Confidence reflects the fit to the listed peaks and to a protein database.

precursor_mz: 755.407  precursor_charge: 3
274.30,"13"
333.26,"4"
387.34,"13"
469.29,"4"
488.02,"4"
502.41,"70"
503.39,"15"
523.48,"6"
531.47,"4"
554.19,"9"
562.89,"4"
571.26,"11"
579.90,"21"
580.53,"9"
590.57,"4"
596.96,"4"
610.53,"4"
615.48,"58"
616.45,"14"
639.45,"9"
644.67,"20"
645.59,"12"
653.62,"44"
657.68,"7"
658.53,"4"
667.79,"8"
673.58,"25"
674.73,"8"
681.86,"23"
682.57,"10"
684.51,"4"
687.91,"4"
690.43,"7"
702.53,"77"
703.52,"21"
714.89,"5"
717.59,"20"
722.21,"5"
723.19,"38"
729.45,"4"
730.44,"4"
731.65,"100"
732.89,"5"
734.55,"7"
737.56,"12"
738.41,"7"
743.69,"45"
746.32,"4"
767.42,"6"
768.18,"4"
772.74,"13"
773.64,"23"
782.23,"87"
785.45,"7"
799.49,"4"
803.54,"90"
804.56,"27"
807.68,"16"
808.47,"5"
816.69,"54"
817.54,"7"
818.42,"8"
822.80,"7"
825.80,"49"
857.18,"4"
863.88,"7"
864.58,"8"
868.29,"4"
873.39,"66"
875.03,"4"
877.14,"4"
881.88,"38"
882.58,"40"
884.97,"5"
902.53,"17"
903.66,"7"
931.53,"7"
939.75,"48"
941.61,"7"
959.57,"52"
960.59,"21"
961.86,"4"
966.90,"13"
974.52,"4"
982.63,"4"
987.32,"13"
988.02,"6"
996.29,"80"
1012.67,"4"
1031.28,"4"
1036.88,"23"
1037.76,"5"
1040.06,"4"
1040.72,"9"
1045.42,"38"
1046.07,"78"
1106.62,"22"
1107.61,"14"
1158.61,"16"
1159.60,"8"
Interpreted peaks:
- b13 2+, 731.65
- y7, 803.54
- b14 2+, 782.23
- b18 2+, 996.29
- y6, 702.53
- y4, 502.41
- y5, 615.48
- b15-H2O 2+, 816.69
- y9, 959.57
- b15 2+, 825.80
- b17 2+, 939.75
- b11 2+, 653.62
- b19 2+ or b9, 1045.42
- b16 2+, 881.88
- y7 isotope, 804.56
- b12 2+, 681.86
- y10, 1106.62
- y9 isotope, 960.59
- b10 2+, 579.90
- y6 isotope, 703.52
- y19 3+, 717.59
- y8, 902.53
- b10, 1158.61
- y4 isotope, 503.39
- y10 isotope, 1107.61
- y5 isotope, 616.45
- y2, 274.30
- b18-H2O 2+, 987.32
- y17 2+, 966.90
- y3, 387.34
- y10 2+, 554.19
- b7, 818.42
- b10 isotope, 1159.60
- b6, 690.43
- b8, 931.53
- y8 isotope, 903.66
- y9-H2O, 941.61
- y11 2+, 610.53
- y6-H2O, 684.51
- b3, 333.26
Hits:
1. NAFNENKINIFGVTSLDIVR (confidence 0.99)
Calculated mass: 2263.1961 Da
Bonds covered: 15 of 19
Measured neutral mass: 2263.199 Da
Order not fixed by the main ion series: A2-F3, N4-N6, V19-R20

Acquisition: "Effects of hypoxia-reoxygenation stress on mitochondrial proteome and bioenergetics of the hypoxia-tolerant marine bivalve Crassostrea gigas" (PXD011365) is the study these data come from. Species of origin: Magallana gigas. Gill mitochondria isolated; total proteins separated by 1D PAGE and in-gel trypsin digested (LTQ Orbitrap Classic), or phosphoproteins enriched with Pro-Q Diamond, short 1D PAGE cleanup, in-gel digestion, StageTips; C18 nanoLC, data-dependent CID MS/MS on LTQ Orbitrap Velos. Proteins were cut into peptides with trypsin. Ions fragmented via CID. Fragment m/z values are accurate only to about 0.5.